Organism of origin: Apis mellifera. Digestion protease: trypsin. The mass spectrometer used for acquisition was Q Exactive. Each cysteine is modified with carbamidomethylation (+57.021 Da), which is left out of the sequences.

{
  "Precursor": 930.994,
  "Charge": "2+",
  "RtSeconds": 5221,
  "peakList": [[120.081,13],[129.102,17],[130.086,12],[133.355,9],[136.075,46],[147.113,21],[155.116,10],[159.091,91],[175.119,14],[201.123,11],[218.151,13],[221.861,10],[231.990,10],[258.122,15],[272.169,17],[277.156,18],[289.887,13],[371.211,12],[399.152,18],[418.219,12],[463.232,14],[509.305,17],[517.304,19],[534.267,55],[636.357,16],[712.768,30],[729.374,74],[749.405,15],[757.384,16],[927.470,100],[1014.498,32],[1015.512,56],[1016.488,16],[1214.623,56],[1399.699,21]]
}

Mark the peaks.
y1 +K = 147.113 | y2 +A = 218.151 | y5 +ADI = 517.304 | y7 +PD = 729.374 | y9 +PT = 927.470 | y10 +S = 1014.498 | y12 +SL = 1214.623 | b2 +YL = 277.156 | b3 +W = 463.232 | b4 +A = 534.267 | y1-H2O = 129.102 | y1-NH3 = 130.086 | y2-NH3 = 201.123 | int WA = 258.122 | int PDAD = 399.152 | Imm-Y = 136.075 | Imm-W = 159.091

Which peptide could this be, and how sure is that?
YLWALSLSPTPDADIAK, 0.99

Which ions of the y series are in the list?
y1, y2, y5, y7, y9, y10 and y12.